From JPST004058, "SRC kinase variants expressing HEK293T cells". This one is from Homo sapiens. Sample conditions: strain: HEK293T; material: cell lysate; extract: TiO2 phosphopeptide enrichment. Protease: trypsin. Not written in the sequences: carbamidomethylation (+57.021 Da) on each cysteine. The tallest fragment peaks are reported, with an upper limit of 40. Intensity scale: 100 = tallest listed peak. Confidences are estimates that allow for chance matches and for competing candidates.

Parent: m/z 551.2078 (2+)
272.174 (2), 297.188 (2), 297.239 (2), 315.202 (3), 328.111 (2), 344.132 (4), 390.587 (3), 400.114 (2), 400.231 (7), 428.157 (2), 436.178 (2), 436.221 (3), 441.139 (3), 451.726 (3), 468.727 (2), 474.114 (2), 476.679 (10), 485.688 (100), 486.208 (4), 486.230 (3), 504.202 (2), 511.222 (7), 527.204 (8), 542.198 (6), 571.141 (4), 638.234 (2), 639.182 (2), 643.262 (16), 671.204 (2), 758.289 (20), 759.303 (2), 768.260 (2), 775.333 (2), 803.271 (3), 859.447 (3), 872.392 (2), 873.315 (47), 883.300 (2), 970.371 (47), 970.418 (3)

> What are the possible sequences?
MPDDY(ph)GAPR
Chance of being right: 99%

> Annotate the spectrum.
485.688	y(8)++
873.315	y(7)+
970.371	y(8)+
758.289	y(6)+
643.262	y(5)+
476.679	y(8)-H2O++
400.231	y(4)+
344.132	b(3)+
428.157	y(7)-H2O++
272.174	y(2)+